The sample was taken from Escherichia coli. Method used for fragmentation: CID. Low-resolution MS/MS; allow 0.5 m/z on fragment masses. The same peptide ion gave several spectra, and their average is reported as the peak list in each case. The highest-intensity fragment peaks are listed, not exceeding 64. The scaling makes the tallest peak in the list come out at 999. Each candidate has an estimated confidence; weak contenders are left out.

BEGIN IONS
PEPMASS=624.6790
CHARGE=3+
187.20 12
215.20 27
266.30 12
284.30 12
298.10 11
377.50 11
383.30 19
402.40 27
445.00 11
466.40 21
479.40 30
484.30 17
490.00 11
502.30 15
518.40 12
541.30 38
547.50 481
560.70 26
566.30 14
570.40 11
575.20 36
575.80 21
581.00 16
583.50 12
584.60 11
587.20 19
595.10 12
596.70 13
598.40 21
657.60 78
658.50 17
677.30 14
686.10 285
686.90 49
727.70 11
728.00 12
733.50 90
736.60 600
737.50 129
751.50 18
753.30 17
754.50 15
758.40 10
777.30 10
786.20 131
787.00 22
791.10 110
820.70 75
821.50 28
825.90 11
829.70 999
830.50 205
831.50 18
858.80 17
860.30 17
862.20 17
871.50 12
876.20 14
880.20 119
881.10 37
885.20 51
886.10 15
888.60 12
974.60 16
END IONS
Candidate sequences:
1. ITSVTGPNTLHGTAVIYK, 0.99
PTMs: none
Elemental formula: C84H138N22O26
Calculated mass: 1871.0153 Da
Explained intensity: 67%
From protein: Multiple stress resistance protein BhsA (bhsA, P0AB40)
Location: 68-85
Taxon: Escherichia coli
Order not fixed by the main ion series: P7-K18
Fragment assignments: b2+ at 215.20 | b6-H2O+ at 541.30 | y16-H2O+++ at 547.50 | y12++ at 657.60 | y13++ at 686.10 | y7-H2O+ at 733.50 | y14++ at 736.60 | y15++ at 786.20 | y16++ at 829.70 | y17++ at 880.20